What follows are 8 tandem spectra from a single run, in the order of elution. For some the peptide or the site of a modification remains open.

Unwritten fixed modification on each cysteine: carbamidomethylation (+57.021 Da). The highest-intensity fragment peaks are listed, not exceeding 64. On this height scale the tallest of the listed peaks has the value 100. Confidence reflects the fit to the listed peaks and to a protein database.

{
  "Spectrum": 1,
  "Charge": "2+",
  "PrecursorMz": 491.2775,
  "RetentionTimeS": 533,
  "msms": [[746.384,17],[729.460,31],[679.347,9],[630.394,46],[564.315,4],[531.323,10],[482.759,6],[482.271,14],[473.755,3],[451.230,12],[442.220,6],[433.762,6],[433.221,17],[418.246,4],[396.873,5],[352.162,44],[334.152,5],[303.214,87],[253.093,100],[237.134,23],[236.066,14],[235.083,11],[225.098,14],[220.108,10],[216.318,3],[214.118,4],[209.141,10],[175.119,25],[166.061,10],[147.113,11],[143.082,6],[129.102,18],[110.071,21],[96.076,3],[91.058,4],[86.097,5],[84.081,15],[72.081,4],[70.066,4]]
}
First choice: DHVVIDKR (firm, 99%)
Explained peaks:
72.081  imm. V
84.081  imm. K-17
86.097  imm. L/I
110.071  imm. H
175.119  y1
209.141  internal-HV-28
225.098  a2
235.083  b2-18
237.134  internal-HV
253.093  b2
303.214  y2
334.152  b3-18
352.162  b3
418.246  y3
433.221  b4-18
433.762  y7^2
451.230  b4
482.271  precursor-18^2
482.759  precursor-17^2
531.323  y4
564.315  b5
630.394  y5
679.347  b6
729.460  y6

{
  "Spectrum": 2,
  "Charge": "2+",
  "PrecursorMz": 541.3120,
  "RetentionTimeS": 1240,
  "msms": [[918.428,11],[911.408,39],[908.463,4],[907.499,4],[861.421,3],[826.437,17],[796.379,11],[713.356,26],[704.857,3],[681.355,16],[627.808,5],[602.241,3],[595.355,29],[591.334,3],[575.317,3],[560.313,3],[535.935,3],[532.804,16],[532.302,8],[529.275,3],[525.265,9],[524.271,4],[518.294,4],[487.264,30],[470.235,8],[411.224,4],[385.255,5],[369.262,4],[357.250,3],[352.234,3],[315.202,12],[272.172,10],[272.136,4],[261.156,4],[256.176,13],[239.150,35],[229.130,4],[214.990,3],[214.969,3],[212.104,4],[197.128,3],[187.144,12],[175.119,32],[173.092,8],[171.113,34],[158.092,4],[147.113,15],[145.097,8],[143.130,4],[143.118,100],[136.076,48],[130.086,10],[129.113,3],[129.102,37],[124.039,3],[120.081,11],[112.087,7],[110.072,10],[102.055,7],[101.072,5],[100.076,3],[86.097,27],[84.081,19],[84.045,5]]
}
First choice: VRIPEPTNR (tentative, 45%)
Explained peaks:
84.045  imm. E-18
86.097  imm. L/I
102.055  imm. E
112.087  imm. R-17
129.113  imm. R
158.092  y1-17
175.119  y1
239.150  b2-17
256.176  b2
272.136  y2-17
352.234  b3-17
369.262  b3
470.235  y4-17
487.264  y4
532.302  precursor-18^2
595.355  b5
713.356  y6
826.437  y7
907.499  b8
Likely interfering peptide: AVDDGVNTYK/2 at m/z 541.26, with y1 147.113, b2 171.113, y3 411.224, y4 525.265, y6 681.355, y7 796.379, y8 911.408

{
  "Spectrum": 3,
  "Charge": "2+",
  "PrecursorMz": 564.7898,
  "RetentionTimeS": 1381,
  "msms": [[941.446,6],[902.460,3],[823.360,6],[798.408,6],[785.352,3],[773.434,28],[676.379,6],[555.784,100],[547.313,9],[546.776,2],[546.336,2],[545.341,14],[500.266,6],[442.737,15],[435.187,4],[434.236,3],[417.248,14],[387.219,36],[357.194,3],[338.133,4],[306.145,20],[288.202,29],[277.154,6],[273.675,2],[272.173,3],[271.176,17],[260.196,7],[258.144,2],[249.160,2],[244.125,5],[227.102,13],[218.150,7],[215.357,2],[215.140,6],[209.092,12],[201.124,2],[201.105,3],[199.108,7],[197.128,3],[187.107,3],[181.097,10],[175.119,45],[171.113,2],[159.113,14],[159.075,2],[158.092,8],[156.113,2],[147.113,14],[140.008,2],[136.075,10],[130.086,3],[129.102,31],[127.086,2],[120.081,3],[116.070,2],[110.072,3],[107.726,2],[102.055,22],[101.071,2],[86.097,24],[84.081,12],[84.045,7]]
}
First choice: EPEPMKELR (firm, 99%)
Explained peaks:
84.045  imm. E-18
84.081  imm. K-17
86.097  imm. L/I
102.055  a1
158.092  y1-17
175.119  y1
199.108  a2
209.092  b2-18
227.102  b2
258.144  internal-KE
271.176  y2-17
288.202  y2
338.133  b3-18
357.194  internal-PMK
387.219  y6^2
417.248  y3
435.187  b4-18
442.737  y7-18^2
500.266  y8^2
545.341  y4
555.784  precursor-18^2
676.379  y5
773.434  y6
823.360  b7-18

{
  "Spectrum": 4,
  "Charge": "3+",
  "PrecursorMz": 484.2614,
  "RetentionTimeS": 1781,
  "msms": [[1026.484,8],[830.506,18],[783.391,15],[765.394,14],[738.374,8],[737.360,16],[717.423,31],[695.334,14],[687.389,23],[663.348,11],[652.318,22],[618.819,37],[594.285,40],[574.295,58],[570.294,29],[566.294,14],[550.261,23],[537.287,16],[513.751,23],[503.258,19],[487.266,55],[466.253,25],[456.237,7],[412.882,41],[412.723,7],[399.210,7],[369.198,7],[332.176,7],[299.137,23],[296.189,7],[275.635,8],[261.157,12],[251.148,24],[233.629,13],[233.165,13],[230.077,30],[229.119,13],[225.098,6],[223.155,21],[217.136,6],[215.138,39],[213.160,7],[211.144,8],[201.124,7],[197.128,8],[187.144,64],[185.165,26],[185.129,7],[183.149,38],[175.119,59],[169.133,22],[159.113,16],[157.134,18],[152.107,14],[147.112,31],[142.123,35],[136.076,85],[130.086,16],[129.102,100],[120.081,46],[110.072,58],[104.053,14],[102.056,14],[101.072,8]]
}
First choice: LTPLDSHLAGANNK (firm, 99%)
Explained peaks:
110.072  imm. H
129.102  y1-18
130.086  y1-17
147.112  y1
187.144  a2
197.128  b2-18
215.138  b2
261.157  y2
412.723  y8^2
412.882  y12^3
456.237  y9^2
503.258  y5
513.751  y10^2
550.261  internal-PLDSH
570.294  y11^2
574.295  y6
618.819  y12^2
663.348  internal-PLDSHL
687.389  y7
1026.484  y10
Likely interfering peptide: YYCTVIDAPGHR/3 at m/z 484.56, with y1 175.119, y3 369.198, y4 466.253, y5 537.287, y6 652.318, y7 765.394

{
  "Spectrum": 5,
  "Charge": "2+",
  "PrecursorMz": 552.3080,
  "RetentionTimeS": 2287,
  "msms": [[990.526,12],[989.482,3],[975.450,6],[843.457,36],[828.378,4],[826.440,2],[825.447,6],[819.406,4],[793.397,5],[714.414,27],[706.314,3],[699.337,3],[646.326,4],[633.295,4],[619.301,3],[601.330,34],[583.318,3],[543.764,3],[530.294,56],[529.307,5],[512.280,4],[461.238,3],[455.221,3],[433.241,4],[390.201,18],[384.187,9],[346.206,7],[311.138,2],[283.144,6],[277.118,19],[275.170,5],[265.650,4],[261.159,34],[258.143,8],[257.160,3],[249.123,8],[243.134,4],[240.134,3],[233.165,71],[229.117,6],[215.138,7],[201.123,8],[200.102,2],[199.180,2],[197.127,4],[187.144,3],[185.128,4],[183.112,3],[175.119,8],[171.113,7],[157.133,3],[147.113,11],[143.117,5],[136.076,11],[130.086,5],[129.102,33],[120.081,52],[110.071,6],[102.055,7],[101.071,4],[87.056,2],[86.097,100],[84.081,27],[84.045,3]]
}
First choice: IFEIAPSAQK (firm, 99%)
Explained peaks:
84.045  imm. E-18
84.081  imm. K-17
86.097  imm. L/I
101.071  imm. Q
102.055  imm. E
120.081  imm. F
129.102  y1-18
130.086  y1-17
147.113  y1
157.133  internal-IA-28
185.128  internal-IA
200.102  internal-AQ
215.138  internal-EI-28
233.165  a2
243.134  internal-EI
249.123  internal-FE-28
257.160  y2-18
258.143  y2-17
261.159  b2
265.650  y5^2
275.170  y2
277.118  internal-FE
346.206  y3
384.187  internal-PSAQ
390.201  b3
433.241  y4
461.238  internal-FEIA
512.280  y5-18
530.294  y5
583.318  y6-18
601.330  y6
714.414  y7
825.447  y8-18
843.457  y8
990.526  y9

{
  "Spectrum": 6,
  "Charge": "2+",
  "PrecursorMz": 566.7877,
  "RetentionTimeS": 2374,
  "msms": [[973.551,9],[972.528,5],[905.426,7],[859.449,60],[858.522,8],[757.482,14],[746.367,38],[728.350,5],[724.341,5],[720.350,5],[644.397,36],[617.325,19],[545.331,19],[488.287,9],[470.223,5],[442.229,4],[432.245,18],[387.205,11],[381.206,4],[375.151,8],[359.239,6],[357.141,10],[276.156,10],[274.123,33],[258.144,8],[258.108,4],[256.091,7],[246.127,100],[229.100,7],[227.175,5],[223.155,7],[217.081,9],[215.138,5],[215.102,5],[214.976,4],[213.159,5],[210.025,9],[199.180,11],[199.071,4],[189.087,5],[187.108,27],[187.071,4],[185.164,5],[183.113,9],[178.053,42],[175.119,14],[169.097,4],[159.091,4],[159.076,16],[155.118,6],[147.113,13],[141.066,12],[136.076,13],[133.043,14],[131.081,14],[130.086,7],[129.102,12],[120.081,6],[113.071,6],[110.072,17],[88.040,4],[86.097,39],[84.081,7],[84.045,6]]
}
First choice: CILEEPLMK (fair, 75%)
Explained peaks:
84.045  imm. E-18
84.081  imm. K-17
86.097  imm. L/I
129.102  y1-18
130.086  y1-17
133.043  a1
147.113  y1
199.180  internal-IL-28
227.175  internal-IL
246.127  a2
274.123  b2
387.205  b3
488.287  y4
617.325  y5
724.341  b6-18
728.350  y6-18
746.367  y6
859.449  y7
972.528  y8

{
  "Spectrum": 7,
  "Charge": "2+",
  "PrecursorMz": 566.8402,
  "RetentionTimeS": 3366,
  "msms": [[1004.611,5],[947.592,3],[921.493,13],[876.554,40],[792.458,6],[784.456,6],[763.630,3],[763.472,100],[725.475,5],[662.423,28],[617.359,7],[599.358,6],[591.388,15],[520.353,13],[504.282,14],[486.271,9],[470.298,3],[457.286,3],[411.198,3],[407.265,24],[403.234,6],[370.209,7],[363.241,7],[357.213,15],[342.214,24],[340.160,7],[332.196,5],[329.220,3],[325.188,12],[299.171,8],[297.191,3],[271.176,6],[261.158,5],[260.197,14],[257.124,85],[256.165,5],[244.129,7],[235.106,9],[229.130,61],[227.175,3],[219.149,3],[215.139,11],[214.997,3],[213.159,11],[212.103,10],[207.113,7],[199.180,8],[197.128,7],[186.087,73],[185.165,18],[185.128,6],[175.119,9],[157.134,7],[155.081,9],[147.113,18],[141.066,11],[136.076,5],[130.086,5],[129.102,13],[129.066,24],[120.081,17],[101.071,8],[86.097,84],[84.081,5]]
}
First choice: QQIIDKIFK (tentative, 45%)
Explained peaks:
84.081  imm. K-17
86.097  imm. L/I
101.071  a1
120.081  imm. F
129.102  y1-18
130.086  y1-17
147.113  y1
199.180  internal-II-28
227.175  internal-II
229.130  a2
244.129  internal-DK
257.124  b2
261.158  internal-IF
342.214  a3
357.213  internal-IDK
370.209  b3
407.265  y3
470.298  internal-IIDK
504.282  internal-DKIF
763.472  y6
876.554  y7
1004.611  y8

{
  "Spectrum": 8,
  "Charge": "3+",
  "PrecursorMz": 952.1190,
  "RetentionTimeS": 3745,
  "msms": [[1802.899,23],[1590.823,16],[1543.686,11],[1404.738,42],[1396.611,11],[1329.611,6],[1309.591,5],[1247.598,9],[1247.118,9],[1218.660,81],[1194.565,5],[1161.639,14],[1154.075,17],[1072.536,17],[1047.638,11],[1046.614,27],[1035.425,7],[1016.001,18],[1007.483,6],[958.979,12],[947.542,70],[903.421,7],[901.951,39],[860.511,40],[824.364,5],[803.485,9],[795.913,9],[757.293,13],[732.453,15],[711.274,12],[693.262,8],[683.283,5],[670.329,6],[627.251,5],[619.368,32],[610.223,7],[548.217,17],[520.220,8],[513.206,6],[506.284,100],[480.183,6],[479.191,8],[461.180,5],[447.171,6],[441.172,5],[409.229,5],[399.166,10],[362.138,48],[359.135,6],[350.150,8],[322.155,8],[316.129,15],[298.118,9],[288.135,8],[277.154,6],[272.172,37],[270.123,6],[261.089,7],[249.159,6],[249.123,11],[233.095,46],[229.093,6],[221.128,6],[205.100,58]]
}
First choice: TMDWYINNPDWWGDVTGALLPHPR (good, 90%)
Explained peaks:
205.100  a2
233.095  b2
272.172  y2
359.135  internal-WGD
399.166  internal-PDW
409.229  y3
441.172  internal-NNPD
506.284  y4
513.206  internal-NPDW
619.368  y5
732.453  y6
757.293  internal-PDWWGD
803.485  y7
860.511  y8

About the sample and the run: The digesting enzyme was trypsin. The instrument in this experiment was Q Exactive HF.